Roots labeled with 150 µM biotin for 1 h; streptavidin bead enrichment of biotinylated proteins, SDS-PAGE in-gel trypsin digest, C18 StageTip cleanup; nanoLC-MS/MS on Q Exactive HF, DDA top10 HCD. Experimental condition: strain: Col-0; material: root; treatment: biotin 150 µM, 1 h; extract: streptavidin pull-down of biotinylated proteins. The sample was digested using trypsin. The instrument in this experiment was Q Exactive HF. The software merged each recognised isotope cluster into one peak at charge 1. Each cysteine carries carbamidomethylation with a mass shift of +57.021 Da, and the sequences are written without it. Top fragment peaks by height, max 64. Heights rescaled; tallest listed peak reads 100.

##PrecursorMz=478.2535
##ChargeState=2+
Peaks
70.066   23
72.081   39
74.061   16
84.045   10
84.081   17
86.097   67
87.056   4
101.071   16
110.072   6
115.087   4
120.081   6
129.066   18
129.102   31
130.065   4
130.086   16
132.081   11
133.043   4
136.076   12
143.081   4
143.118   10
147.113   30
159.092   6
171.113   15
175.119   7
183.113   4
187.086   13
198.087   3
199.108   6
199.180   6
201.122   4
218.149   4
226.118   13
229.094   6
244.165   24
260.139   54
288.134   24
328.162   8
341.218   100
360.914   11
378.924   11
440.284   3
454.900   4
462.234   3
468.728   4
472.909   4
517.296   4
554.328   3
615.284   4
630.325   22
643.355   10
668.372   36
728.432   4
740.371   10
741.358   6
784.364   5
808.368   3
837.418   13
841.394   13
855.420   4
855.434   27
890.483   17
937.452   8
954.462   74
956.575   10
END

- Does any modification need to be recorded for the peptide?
  The answer is no.

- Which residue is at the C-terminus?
  K, lysine.

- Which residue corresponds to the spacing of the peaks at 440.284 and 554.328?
  Here the gap is 114.044, a match for asparagine (N) with its residue mass of 114.043.

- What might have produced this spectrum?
  TWNNVPPK
Conf.: near certain, 99%

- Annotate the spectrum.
  70.066 [immonium P], 72.081 [immonium V], 74.061 [a1+], 84.081 [immonium K-NH3], 87.056 [immonium N], 129.102 [y1-H2O+], 130.086 [y1-NH3+], 147.113 [y1+], 159.092 [immonium W], 229.094 [internal NN], 244.165 [y2+], 260.139 [a2+], 288.134 [b2+], 328.162 [internal NNV], 341.218 [y3+], 440.284 [y4+], 554.328 [y5+], 615.284 [b5+], 668.372 [y6+], 837.418 [y7-NH3+]

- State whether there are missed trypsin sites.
  It has none.